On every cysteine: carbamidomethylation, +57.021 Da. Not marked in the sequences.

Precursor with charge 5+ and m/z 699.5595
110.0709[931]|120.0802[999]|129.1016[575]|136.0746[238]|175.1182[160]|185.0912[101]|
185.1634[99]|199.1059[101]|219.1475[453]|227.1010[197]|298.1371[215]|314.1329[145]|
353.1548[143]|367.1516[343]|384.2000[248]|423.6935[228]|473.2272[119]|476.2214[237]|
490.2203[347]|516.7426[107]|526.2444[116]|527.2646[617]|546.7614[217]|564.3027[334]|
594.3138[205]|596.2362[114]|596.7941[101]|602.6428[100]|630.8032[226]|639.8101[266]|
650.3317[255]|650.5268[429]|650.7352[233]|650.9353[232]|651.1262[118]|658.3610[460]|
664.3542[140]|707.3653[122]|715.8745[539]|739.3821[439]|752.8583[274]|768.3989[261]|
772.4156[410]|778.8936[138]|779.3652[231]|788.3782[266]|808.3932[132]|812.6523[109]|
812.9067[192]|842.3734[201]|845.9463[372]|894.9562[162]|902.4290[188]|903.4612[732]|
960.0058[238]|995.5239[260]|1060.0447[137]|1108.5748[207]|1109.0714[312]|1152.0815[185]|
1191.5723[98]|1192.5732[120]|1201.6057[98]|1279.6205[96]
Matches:
#1 FVHSENQHLVSPEALDFLDKLLRYDHQSR | 0.99
Calculated monoisotopic mass: 3492.7538 Da
Intensity explained: 75%
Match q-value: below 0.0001
Ion assignments: H immonium 110.0709, F immonium 120.0802, Y immonium 136.0746, y1 175.1182, internal-SP 185.0912, internal-PE-CO 199.1059, a2 219.1475, internal-PE 227.1010, internal-PEA 298.1371, internal-SPE 314.1329, internal-HQS 353.1548, b3 384.2000, b8^2 490.2203, internal-PEALD 526.2444, y4 527.2646, b9^2 546.7614, y13^3 564.3027, y9^2 594.3138, y14^3 602.6428, b11-H2O^2 630.8032, b11^2 639.8101, y10^2 658.3610, y11-NH3^2 707.3653, y11^2 715.8745, y18^3 739.3821, b13^2 752.8583, y19^3 768.3989, y12^2 772.4156, b14-H2O^2 779.3652, b14^2 788.3782, b7 842.3734, y13^2 845.9463, y14-NH3^2 894.9562, b16^2 902.4290, y14^2 903.4612, y15^2 960.0058, y16^2 995.5239, y17^2 1060.0447, y18^2 1108.5748, y18^2 M+1 1109.0714, y19^2 1152.0815, b10 1191.5723, b10 M+1 1192.5732

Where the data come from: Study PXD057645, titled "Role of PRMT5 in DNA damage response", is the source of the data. Sampled organism(s): Homo sapiens. The study examines PRMT5, a symmetric arginine dimethyltransferase, and its interacting nuclear and mitochondrial proteins in human cells, and evaluates arginine methylation of these partners. Digested with trypsin. The measurements used Orbitrap Exploris 240 as the mass spectrometer and HCD for fragmentation.